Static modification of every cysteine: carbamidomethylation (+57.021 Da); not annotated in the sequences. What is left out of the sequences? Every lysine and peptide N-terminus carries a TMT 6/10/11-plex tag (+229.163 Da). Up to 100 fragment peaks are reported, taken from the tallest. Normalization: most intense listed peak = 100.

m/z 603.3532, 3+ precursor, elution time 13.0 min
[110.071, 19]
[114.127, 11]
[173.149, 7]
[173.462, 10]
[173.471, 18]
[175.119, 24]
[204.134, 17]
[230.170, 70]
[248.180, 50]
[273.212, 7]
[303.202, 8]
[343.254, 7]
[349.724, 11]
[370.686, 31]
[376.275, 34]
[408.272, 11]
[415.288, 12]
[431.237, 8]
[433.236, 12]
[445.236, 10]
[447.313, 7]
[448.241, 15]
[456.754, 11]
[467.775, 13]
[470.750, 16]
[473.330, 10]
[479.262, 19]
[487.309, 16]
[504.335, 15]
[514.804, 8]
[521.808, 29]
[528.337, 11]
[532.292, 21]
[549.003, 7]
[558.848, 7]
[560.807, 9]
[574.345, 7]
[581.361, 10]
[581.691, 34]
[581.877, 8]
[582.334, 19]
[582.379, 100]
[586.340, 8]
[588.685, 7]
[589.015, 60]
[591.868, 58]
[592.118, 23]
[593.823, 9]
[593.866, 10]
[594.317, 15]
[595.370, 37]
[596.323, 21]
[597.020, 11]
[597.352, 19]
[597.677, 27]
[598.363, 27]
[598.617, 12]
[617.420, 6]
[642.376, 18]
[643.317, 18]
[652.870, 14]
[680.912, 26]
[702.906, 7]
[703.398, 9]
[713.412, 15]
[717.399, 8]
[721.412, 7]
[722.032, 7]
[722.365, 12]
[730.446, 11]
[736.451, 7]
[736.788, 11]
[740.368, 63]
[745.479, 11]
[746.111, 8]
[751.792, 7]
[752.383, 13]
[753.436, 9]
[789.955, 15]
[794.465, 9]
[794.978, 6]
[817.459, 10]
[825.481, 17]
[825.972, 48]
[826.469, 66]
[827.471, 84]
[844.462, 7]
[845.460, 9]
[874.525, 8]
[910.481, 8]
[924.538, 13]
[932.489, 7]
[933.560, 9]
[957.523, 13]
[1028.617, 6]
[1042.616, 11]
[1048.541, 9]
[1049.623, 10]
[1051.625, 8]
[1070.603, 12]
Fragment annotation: y1 = 376.275, y2 = 504.335, y3 = 617.420, y5 = 745.479, y6 = 874.525, y8^2 = 680.912, b1 = 448.241, b3^2 = 467.775, b4^2 = 532.292, b5^2 = 560.807, b6^2 = 596.323, b7^2 = 652.870, y2-NH3 = 487.309, parent-H2O^3 = 597.352, parent-NH3^3 = 597.677, intact tag = 230.170
Match: W[+31.9898]KEEGAIQK
Certainty: tentative, 40%
Neutral mass: 1807.038 Da

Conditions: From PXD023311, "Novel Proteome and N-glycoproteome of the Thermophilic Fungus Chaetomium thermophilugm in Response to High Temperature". Species of origin: Thermochaetoides thermophila. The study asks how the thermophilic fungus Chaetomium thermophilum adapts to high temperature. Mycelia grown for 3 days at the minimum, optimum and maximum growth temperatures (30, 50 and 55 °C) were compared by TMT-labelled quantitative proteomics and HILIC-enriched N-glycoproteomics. Proteolytic enzyme: trypsin. For these measurements the instrument was Q Exactive Plus and fragmentation was done by HCD.